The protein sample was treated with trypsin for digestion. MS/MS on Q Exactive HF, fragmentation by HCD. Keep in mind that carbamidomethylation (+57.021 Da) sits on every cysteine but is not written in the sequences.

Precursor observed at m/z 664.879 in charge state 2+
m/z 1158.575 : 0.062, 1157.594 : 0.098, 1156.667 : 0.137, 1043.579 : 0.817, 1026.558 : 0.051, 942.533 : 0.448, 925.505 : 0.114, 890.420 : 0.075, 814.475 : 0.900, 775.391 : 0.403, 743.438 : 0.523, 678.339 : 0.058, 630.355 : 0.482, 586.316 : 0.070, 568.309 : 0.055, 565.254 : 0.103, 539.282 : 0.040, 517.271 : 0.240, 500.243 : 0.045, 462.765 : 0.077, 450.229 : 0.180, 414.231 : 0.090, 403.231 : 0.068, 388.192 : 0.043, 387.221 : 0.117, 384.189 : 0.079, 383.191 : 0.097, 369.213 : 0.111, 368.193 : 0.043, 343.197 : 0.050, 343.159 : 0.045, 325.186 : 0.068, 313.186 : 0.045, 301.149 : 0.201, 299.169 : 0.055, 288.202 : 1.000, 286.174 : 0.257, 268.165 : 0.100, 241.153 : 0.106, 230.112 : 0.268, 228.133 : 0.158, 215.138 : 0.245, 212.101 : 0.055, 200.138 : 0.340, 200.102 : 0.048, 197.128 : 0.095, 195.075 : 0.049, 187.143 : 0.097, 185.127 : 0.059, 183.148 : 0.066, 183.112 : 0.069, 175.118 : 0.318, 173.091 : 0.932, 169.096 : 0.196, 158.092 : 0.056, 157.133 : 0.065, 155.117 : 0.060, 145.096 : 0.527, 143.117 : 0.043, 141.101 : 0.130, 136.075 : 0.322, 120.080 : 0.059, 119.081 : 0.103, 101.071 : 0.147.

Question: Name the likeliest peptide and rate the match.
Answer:
1) TAITQAIINDLR (confidence 0.99)

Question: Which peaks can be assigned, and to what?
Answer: y1 (175.118); y2 (288.202); y3 (403.231); y4 (517.271); y5 (630.355); y6 (743.438); y7 (814.475); y8 (942.533); y9 (1043.579); y10 (1156.667); b2 (173.091); b3 (286.174); b4 (387.221); b6 (586.316); y1-17 (158.092); y4-17 (500.243); y8-17 (925.505); y8-18^2 (462.765); y9-17 (1026.558); b3-18 (268.165); b4-18 (369.213); b6-18 (568.309); a2 (145.096); internal-AI-28 (157.133); internal-AI (185.127); internal-IT-28 (187.143); internal-IT-18 (197.128); internal-QA (200.102); internal-IN-28 (200.138); internal-TQ-18 (212.101); internal-IT (215.138); internal-IN (228.133); internal-TQ (230.112); internal-TQA (301.149); internal-QAI (313.186); internal-ITQ-18 (325.186); internal-IND (343.159); internal-ITQ (343.197); internal-AITQ (414.231); imm. Q (101.071)